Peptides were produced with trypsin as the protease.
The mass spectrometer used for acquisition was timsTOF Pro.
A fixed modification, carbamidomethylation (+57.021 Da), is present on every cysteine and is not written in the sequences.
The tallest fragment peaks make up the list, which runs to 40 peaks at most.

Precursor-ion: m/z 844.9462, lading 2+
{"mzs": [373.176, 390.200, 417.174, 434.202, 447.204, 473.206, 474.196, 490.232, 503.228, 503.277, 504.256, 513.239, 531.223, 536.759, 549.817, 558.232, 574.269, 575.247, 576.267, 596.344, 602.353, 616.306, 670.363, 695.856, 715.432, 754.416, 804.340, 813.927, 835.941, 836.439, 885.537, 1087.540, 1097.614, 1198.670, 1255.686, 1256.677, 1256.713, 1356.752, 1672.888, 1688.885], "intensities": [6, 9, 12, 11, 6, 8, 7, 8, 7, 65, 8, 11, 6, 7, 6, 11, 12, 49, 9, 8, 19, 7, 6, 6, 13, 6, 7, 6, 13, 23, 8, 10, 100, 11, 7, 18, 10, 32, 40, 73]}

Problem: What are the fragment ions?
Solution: y3 +ENK 390.20 | y4 +I 503.28 | y5 +V 602.35 | y6 +I 715.43 | y8 +GL 885.54 | y10 +PD 1097.61 | y11 +T 1198.67 | y12 +G 1255.69 | y13 +T 1356.75 | b4 434.20 | b8 804.34 | b11 +GLI 1087.54 | y3-NH3 373.18 | y13-NH3++ 670.36 | b4-NH3 417.17 | b5-H2O 473.21 | b5-NH3 474.20 | b6-H2O 574.27 | b6-NH3 575.25 | p-H2O++ 835.94 | p-NH3++ 836.44 | p 1688.89

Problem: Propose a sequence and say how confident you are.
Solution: ANFTGTPDGLIVIENK
Est. probability: 99%

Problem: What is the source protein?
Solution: RagB/SusD domain protein (Fjoh_0404, A5FMX2), residues 115 to 130.

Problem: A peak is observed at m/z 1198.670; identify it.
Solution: That peak, m/z 1198.670, is y11: the last 11 residues (TPDGLIVIENK), charge 1+.

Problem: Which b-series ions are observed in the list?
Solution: b4, b8 and b11.

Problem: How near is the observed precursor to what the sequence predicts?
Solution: Computed m/z 844.9463, giving -0.1 ppm error.